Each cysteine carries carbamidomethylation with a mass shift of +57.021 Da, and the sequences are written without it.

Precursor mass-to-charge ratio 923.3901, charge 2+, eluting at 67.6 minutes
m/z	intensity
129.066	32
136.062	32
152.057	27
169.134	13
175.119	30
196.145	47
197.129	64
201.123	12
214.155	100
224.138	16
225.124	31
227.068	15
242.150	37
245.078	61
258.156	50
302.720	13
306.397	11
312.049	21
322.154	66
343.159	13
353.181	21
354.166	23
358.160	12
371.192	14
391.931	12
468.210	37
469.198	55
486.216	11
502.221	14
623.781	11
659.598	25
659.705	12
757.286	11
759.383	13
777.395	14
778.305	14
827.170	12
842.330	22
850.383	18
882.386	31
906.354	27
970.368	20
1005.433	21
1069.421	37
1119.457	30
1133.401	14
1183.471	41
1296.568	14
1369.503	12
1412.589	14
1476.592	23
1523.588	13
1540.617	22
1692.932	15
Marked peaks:
175.119: y1
214.155: a2
224.138: b2-H2O
225.124: b2-NH3
242.150: b2
258.156: y2-CH4SO
322.154: y2
343.159: int DLN
353.181: b3-H2O
354.166: b3-NH3
358.160: int IED
371.192: b3
468.210: b4-H2O
469.198: b4-NH3
486.216: b4
778.305: y6-CH4SO
970.368: y7
1069.421: y8-CH4SO
1183.471: y9-CH4SO
1540.617: y12-CH4SO
Best match: QIEDLNYQM[Oxidation]EEDM[Oxidation]R (prob. 99%)
Modifications: oxidation on M9 and oxidation on M13
Calculated monoisotopic mass: 1844.7557 Da
Mass error: +5.4 ppm
Share of listed intensity explained: 47%
Protein: Intermediate filament protein ifa-4 (ifa-4, P90900)
Organism: Caenorhabditis elegans
Neutral mass: 1844.766 Da

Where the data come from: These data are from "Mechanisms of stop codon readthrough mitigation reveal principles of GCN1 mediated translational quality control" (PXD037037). The study's record names Caenorhabditis elegans and Homo sapiens. Digestion enzyme: trypsin. Instrument: Q Exactive HF (fragmentation by HCD).